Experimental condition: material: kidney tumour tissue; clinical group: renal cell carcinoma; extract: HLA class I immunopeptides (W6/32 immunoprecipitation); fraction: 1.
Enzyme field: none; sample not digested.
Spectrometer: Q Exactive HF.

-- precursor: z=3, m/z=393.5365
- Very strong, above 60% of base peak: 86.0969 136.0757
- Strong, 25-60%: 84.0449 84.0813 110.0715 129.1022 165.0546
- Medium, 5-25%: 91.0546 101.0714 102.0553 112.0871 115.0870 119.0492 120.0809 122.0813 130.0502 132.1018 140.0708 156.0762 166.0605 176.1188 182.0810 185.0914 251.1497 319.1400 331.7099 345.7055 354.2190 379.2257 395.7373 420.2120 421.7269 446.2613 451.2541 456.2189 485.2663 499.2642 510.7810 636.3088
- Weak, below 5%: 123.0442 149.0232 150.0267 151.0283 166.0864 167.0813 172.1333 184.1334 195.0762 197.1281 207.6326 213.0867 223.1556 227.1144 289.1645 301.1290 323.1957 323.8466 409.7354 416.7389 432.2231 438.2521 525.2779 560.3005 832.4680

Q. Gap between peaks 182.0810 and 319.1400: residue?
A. For a gap of 137.0590, the match is histidine (H), with residue mass 137.0589.

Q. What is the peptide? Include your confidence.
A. (-17.03)-QTSRYKLHY
Confidence: 99%

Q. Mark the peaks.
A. {"182.08": "y1", "319.14": "y2", "432.22": "y3", "213.09": "b2", "456.22": "b4", "499.26": "b8++", "301.13": "y2-H2O", "525.28": "y8-H2O++", "195.08": "b2-H2O", "421.73": "b7-H2O++", "84.04": "a1", "185.09": "a2", "223.16": "int(LH-CO)", "251.15": "int(LH)", "84.08": "K-NH3 immonium", "86.10": "L/I immonium", "101.07": "Q immonium", "110.07": "H immonium", "112.09": "R-NH3 immonium", "136.08": "Y immonium"}

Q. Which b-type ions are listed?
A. b2, b4 and b8.

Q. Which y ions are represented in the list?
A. y1, y2 and y3.

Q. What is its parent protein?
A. Trafficking protein particle complex subunit 1 (TRAPPC1, Q9Y5R8), residues 65 to 73.

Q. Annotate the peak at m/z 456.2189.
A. m/z 456.2189 is identified as b4, representing the first 4 residues (QTSR), charge 1+.